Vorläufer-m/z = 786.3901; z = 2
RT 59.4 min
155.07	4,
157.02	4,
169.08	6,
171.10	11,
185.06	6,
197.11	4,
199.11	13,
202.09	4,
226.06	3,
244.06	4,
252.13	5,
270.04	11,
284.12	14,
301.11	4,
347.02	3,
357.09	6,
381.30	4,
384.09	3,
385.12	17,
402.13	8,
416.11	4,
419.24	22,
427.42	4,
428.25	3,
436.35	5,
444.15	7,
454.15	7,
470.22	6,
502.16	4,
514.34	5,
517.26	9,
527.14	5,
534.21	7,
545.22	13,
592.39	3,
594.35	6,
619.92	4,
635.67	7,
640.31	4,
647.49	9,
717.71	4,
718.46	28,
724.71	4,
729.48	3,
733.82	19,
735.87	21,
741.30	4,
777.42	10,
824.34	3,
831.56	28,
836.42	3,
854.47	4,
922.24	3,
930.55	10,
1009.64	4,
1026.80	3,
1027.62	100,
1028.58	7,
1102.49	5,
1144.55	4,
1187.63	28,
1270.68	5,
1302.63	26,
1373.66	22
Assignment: TPADC(cam)PVIAIDSFR(+10) - 99%
Modifications: carbamidomethylation on C5 and a heavy SILAC label on R14; Calculated monoisotopic mass: 1570.7689 Da; Mass error: -2.1 ppm; Share of listed intensity explained: 72%; Cleavages seen: 12 of 13; Source protein: Endoplasmic reticulum resident protein 44 (ERP44, Q9BS26); Order taken from the database: S12-F13
Peak labels:
155.07	4 (?),
157.02	4 (?),
169.08	6 (?),
171.10	11 (a2+),
185.06	6 (y1+),
197.11	4 (?),
199.11	13 (b2+),
202.09	4 (?),
226.06	3 (?),
244.06	4 (?),
252.13	5 (b3-H2O+),
270.04	11 (b3+),
284.12	14 (?),
301.11	4 (?),
347.02	3 (?),
357.09	6 (?),
381.30	4 (?),
384.09	3 (?),
385.12	17 (b4+),
402.13	8 (y3-NH3+),
416.11	4 (?),
419.24	22 (y3+),
427.42	4 (?),
428.25	3 (?),
436.35	5 (?),
444.15	7 (?),
454.15	7 (?),
470.22	6 (?),
502.16	4 (?),
514.34	5 (y9++),
517.26	9 (a5+ or y4-NH3+),
527.14	5 (b5-H2O+),
534.21	7 (y4+),
545.22	13 (b5+),
592.39	3 (?),
594.35	6 (y10++),
619.92	4 (?),
635.67	7 (?),
640.31	4 (?),
647.49	9 (y5+),
717.71	4 (?),
718.46	28 (y6+),
724.71	4 (?),
729.48	3 (?),
733.82	19 (?),
735.87	21 (y13++),
741.30	4 (b7+),
777.42	10 (precursor-H2O++),
824.34	3 (?),
831.56	28 (y7+),
836.42	3 (b8-H2O+),
854.47	4 (b8+),
922.24	3 (?),
930.55	10 (y8+),
1009.64	4 (y9-H2O+),
1026.80	3 (?),
1027.62	100 (y9+),
1028.58	7 (y9+ M+1),
1102.49	5 (?),
1144.55	4 (?),
1187.63	28 (y10+),
1270.68	5 (?),
1302.63	26 (y11+),
1373.66	22 (y12+)

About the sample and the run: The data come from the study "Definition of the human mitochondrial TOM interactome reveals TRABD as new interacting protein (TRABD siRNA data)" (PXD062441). The origin of the sample is Homo sapiens. The sample: strain: HEK293 Flp-In T-REx; material: whole cell lysate; medium: SILAC DMEM high glucose with 10% dialyzed FBS; time: 72 h after siRNA transfection; silac mix: TRABD siRNA versus non-targeting siRNA. Cleaved with trypsin. Instrument used: Orbitrap Ascend. Fragmentation used: HCD. Expect fragment mass errors of up to 0.5 m/z.